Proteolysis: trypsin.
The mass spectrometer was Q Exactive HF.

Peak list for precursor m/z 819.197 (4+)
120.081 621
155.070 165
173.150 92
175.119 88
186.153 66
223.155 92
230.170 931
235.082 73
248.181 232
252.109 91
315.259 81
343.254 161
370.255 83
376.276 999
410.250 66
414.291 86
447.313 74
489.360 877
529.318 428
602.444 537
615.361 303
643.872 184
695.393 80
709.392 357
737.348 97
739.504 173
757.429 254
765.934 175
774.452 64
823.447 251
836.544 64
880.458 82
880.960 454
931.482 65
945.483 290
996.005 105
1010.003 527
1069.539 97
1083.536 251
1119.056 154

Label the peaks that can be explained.
376.276 y1 +K(tmt)
489.360 y2 +I
602.444 y3 +L
739.504 y4 +H
370.255 y4++
343.254 b1 +(tmt)-L
414.291 b2 +A
529.318 b3 +D
757.429 b5 +ID
615.361 b7++ +K(tmt)D
643.872 b8++ +G
709.392 b9++ +M
765.934 b10++ +L
823.447 b11++ +D
880.960 b12++ +D
945.483 b13++ +E
1010.003 b14++ +E
1083.536 b15++ +F
1119.056 b16++ +A
315.259 a1
252.109 int(NH)
120.081 F immonium
230.170 intact tag

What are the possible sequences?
{"(tmt)-LADIDK(tmt)DGMLDDEEFALANHLIK(tmt)": "99%"}

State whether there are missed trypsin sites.
1, namely after K6.

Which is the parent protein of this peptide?
EH domain-containing protein 3 (Ehd3, Q9QXY6), residues 487 to 509.